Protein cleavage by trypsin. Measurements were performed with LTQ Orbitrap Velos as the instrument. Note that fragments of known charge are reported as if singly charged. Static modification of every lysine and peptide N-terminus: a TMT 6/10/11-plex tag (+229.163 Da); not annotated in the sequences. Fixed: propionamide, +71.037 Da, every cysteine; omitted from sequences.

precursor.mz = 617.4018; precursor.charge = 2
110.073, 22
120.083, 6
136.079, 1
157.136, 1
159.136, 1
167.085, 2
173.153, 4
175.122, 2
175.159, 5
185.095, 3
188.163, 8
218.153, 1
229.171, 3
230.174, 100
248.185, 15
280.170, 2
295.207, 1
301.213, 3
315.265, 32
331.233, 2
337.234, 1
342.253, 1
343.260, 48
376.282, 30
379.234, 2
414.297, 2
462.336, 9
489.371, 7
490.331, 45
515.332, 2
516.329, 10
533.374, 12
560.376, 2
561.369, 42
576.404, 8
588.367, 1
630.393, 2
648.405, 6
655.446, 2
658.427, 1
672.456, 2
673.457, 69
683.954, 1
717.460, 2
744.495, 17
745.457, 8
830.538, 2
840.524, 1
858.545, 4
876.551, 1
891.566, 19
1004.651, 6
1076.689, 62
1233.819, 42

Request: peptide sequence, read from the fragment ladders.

The precursor m/z of 617.4018 at charge 2+ translates to a neutral mass of 1232.789 Da.

y ions: C-terminus first, starting mass water plus a proton (19.018):
y1 376.282: +357.264 = K(+229.16)
y2 489.371: +113.089 = L/I
y3 576.404: +87.033 = S
y4 673.457: +97.053 = P
y5 744.495: +71.038 = A
y6 891.566: +147.071 = F
How far from the last y ion to MH+? 342.23 = L/I with the terminal +229.16

b series, N-terminal end first, starting from the mass of a proton (1.007):
b1 343.260: +342.253 = L/I with the terminal +229.16
b2 490.331: +147.071 = F
b3 561.369: +71.038 = A
b4 658.427: +97.058 = P
b5 745.457: +87.030 = S
b6 858.545: +113.088 = L/I
Beyond the last b ion, up to the whole peptide (MH+, less water): 357.24 = K(+229.16)

The spectrum matches LFAPSIK, whose calculated mass is 1232.790 Da. These steps cannot tell L from I.

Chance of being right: 99%
Matched peaks:
* 120.083 = F immonium
* 167.085 = int(PS-H2O)
* 185.095 = int(PS)
* 230.174 = cleaved tag
* 315.265 = a1
* 337.234 = y4²⁺
* 343.260 = b1
* 376.282 = y1
* 462.336 = a2
* 489.371 = y2
* 490.331 = b2
* 533.374 = a3
* 561.369 = b3
* 576.404 = y3
* 655.446 = y4-H2O
* 658.427 = b4
* 673.457 = y4
* 717.460 = a5
* 744.495 = y5
* 745.457 = b5
* 858.545 = b6
* 891.566 = y6
* 1233.819 = precursor